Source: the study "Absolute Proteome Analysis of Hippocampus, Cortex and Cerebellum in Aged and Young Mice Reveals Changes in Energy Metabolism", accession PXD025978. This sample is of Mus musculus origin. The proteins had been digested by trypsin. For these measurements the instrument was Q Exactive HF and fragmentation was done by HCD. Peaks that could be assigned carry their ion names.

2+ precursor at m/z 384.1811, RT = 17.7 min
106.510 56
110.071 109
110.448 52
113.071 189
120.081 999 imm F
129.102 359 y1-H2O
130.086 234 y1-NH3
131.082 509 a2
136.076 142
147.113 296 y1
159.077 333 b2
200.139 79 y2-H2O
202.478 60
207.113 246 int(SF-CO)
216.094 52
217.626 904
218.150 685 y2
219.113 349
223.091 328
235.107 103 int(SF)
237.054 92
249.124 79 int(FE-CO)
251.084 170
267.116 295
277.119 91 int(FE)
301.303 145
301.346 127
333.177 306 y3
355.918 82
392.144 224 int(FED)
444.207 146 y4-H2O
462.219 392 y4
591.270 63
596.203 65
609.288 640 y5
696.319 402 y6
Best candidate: ASFEDAK [99%]
Molecular formula: C33H50N8O13
Calculated mass: 766.3497 Da
Mass error: -2.7 ppm
Explained intensity: 65%
Bonds covered: 6 of 6
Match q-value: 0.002
Observed mass: 766.348 Da
Peptide ends: one end was not made by the enzyme
Residues the ladder does not order: none